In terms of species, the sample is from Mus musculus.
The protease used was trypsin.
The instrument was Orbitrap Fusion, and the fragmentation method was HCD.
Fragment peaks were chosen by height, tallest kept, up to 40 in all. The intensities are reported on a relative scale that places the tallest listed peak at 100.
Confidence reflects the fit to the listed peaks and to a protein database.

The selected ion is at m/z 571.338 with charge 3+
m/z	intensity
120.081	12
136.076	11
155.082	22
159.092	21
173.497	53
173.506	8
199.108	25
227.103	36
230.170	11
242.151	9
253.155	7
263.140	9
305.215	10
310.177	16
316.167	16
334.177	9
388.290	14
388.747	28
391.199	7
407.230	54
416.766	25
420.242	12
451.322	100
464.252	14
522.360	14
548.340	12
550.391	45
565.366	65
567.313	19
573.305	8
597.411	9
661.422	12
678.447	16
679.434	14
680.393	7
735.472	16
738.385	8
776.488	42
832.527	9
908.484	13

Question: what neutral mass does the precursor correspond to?
1710.992 Da, calculated as (m/z − 1.00728) × 3.

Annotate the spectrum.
{"y1 +K[TMTpro]": 451.32, "y2 +V": 550.39, "y3 +E": 679.43, "y4 +P": 776.49, "y4^2+": 388.75, "b3 +FSV": 334.18, "b6 +LQY": 738.39, "y3-18": 661.42, "b3-18": 316.17, "internal QYV": 391.20, "F immonium": 120.08, "Y immonium": 136.08, "intact tag": 305.22}

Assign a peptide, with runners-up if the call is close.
{"FSVLQYVVPEVK[TMTpro]": "99%"}

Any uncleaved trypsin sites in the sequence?
No missed sites.

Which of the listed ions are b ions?
b3 and b6.

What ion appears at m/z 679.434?
Ion y3 is the peak at m/z 679.434: the last 3 residues (EVK), charge 1+.